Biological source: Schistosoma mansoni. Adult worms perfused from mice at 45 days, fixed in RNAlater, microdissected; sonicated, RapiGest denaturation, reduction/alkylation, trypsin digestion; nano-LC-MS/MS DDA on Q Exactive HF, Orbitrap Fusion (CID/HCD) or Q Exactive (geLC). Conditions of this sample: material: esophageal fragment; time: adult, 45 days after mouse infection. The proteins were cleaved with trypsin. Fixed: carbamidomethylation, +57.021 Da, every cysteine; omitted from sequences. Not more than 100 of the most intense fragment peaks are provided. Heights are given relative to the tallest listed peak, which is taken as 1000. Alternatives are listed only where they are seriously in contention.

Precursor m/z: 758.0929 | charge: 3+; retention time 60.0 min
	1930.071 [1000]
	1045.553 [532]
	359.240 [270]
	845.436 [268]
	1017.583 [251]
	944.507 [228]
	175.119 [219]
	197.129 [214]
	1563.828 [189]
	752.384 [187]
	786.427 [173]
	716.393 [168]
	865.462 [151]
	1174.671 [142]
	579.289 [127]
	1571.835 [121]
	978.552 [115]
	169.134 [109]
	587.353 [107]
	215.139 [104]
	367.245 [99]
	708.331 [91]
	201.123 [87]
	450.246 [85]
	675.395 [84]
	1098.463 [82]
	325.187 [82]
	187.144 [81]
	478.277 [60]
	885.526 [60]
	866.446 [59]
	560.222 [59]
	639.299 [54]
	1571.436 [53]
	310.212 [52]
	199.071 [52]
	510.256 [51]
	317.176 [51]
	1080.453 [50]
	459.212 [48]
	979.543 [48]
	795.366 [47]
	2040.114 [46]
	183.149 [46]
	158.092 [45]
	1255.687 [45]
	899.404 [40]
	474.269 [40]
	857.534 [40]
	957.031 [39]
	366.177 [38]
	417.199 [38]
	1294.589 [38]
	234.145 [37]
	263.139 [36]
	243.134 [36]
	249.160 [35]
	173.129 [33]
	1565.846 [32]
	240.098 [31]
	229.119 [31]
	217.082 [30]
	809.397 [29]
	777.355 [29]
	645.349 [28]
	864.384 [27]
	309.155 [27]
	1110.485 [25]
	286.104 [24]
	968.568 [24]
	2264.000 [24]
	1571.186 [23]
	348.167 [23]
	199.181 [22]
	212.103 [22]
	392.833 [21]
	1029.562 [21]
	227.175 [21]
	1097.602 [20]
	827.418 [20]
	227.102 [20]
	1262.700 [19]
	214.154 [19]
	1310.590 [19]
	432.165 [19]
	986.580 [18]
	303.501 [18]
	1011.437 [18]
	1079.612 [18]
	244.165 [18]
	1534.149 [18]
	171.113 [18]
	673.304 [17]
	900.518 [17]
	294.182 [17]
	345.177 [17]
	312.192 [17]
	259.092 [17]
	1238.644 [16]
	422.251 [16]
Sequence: LTQPLRPPNPLTVEEIDALR, probability 99%
Modified residues: none
Error: -0.8 ppm
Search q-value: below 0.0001
Residues whose order the peaks leave open: L1-T2, P4-R6, P7-N9, P10-L11, A18-L19
Peaks accounted for:
mz,ion
175.12,y_1
359.24,y_3
474.27,y_4
587.35,y_5
294.18,y_5++
716.39,y_6
845.44,y_7
944.51,y_8
1045.55,y_9
1255.69,y_11
1563.83,y_14
1930.07,y_17
1029.56,y_18++
215.14,b_2
1017.58,b_9
158.09,y_1-NH3
827.42,y_7-H2O
957.03,y_17-NH3++
2040.11,y_18-H2O
197.13,b_2-H2O
325.19,b_3-H2O
885.53,b_8-H2O
1097.60,b_10-NH3
187.14,a_2
173.13,int TV-CO
201.12,int TV
212.10,int PN
229.12,int VE
243.13,int EI
259.09,int EE
309.16,int PPN
312.19,int PLT
367.25,int PLR
459.21,int TVEE
675.40,int PLRPPN